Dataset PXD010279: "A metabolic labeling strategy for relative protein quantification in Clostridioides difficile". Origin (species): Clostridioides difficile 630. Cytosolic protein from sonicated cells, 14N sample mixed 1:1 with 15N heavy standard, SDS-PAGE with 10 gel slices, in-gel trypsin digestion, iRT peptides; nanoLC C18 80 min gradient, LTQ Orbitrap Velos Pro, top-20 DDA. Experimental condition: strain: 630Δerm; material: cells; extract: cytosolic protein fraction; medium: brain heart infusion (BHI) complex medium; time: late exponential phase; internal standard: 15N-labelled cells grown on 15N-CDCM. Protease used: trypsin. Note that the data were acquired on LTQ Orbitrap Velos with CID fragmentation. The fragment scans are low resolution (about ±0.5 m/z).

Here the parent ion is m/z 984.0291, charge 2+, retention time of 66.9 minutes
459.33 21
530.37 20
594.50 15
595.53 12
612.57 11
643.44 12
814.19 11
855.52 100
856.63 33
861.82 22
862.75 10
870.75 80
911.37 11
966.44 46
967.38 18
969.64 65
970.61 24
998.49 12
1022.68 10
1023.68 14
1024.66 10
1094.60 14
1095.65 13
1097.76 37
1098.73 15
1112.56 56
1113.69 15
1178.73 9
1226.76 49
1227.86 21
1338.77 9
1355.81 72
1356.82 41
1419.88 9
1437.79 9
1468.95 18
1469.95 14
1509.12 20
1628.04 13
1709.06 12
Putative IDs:
#1 NILGTIEEQNPDLAAQIK | 0.99
Molecular formula: C85H143N23O30
Monoisotopic mass: 1966.0371 Da
Precursor mass error: +3.3 ppm
Matched intensity: 80%
Backbone bonds with an ion: 10 of 17
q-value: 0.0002
Protein match: Flagellar motor switch protein FliG (fliG, Q18CZ0)
Position in protein: 236-253
Species: Clostridioides difficile
Observed mass: 1966.044 Da
Peak assignments:
459.33 → y4
530.37 → y5
594.50 → b6-18
612.57 → b6
643.44 → y6
814.19 → y15^2
855.52 → y8
856.63 → y8 iso1
870.75 → y16^2 or b8
969.64 → y9
970.61 → y9 iso1
998.49 → b9
1094.60 → b10-18
1097.76 → y10
1098.73 → y10 iso1
1112.56 → b10
1113.69 → b10 iso1
1226.76 → y11
1227.86 → y11 iso1
1338.77 → y12-17
1355.81 → y12
1356.82 → y12 iso1
1419.88 → b13-18
1437.79 → b13
1468.95 → y13
1469.95 → y13 iso1
1509.12 → b14